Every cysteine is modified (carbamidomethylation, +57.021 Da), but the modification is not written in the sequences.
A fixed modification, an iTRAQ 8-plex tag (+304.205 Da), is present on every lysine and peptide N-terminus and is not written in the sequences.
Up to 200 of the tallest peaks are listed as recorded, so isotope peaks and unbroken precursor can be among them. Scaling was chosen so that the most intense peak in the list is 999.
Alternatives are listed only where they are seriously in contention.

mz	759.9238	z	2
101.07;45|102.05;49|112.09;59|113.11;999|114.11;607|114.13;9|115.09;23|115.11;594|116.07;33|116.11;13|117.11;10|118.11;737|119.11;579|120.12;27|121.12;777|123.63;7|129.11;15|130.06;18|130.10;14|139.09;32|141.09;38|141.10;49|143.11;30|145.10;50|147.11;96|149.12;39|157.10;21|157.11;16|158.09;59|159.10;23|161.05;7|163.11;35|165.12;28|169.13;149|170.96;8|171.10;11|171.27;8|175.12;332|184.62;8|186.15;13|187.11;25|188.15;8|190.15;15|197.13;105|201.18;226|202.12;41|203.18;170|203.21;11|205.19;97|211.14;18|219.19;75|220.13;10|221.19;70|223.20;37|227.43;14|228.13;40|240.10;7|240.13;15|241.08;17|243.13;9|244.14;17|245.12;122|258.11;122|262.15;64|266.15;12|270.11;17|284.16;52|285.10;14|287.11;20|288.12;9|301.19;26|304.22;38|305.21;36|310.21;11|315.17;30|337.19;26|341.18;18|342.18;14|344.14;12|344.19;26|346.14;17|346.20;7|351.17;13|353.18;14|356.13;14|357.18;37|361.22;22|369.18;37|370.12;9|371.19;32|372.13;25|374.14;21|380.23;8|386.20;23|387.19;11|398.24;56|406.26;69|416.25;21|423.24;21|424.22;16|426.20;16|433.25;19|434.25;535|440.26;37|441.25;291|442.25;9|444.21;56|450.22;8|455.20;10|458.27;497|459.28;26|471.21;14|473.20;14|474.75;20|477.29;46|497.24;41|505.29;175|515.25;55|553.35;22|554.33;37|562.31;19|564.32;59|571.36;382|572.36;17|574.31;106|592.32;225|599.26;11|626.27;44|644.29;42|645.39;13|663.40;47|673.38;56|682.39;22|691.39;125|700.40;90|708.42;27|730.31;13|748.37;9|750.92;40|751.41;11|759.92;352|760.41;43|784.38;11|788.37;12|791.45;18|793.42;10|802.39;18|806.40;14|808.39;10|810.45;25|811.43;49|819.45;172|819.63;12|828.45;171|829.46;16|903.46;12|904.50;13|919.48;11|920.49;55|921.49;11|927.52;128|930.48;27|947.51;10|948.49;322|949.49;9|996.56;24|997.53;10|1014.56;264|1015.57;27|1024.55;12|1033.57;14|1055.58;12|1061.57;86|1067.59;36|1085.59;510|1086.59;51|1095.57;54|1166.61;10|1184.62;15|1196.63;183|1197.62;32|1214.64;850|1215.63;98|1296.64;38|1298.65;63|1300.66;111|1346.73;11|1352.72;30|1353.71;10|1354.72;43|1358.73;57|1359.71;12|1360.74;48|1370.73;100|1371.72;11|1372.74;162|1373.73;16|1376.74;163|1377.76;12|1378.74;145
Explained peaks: 101.07 -> imm Q | 102.05 -> imm E | 112.09 -> imm R-NH3 | 113.11 -> reporter | 114.11 -> reporter | 115.11 -> reporter | 116.11 -> reporter | 117.11 -> reporter | 118.11 -> reporter | 119.11 -> reporter | 120.12 -> reporter | 121.12 -> reporter | 129.11 -> imm R | 157.11 -> y1-H2O | 158.09 -> y1-NH3 | 169.13 -> PV-CO internal | 175.12 -> y1 | 187.11 -> SV internal | 197.13 -> PV internal | 211.14 -> IP internal | 228.13 -> VQ internal | 243.13 -> EI internal | 244.14 -> y2-H2O | 245.12 -> y2-NH3 | 258.11 -> QE internal | 262.15 -> y2 | 266.15 -> PVS-H2O internal | 284.16 -> PVS internal | 310.21 -> IPV internal | 315.17 -> SVQ internal | 344.19 -> y3-NH3 | 353.18 -> QEI-H2O internal | 357.18 -> VQE internal | 361.22 -> y3 | 371.19 -> QEI internal | 386.20 -> ASVQ internal | 406.26 -> a1 | 434.25 -> b1 | 440.26 -> y4-H2O | 441.25 -> y4-NH3 | 442.25 -> y4-NH3+i | 444.21 -> SVQE internal | 458.27 -> y4 | 459.28 -> y4+i | 477.29 -> a2 | 505.29 -> b2 | 553.35 -> y5-H2O | 554.33 -> y5-NH3 | 564.32 -> a3 | 571.36 -> y5 | 572.36 -> y5+i | 574.31 -> b3-H2O | 592.32 -> b3 | 663.40 -> a4 | 673.38 -> b4-H2O | 682.39 -> y6-H2O | 691.39 -> b4 | 700.40 -> y6 | 750.92 -> prec-H2O^2 | 751.41 -> prec-NH3^2 | 759.92 -> prec^2 | 810.45 -> y7-H2O | 811.43 -> y7-NH3 | 819.45 -> b5 | 828.45 -> y7 | 829.46 -> y7+i | 927.52 -> y8 | 930.48 -> b6-H2O | 948.49 -> b6 | 949.49 -> b6+i | 996.56 -> y9-H2O | 997.53 -> y9-NH3 | 1014.56 -> y9 | 1015.57 -> y9+i | 1033.57 -> a7 | 1061.57 -> b7 | 1067.59 -> y10-H2O | 1085.59 -> y10 | 1086.59 -> y10+i
Best candidate: EASVQEIPVSR
How sure: 0.99
Mods: only the fixed ones
Formula: C58[13C]7H111N18[15N]O22
Share of listed intensity explained: 70%
Cleavages seen: 10 of 10
Residues the ladder does not order: none

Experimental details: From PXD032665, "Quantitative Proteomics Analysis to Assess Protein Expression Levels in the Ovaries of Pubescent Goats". Organism of origin: Capra hircus. Experimental condition: strain: Anhui white goat; material: ovary; itraq mix: prepubertal and pubertal ovaries. The digest was prepared with trypsin. The mass spectrometer used for acquisition was Q Exactive HF.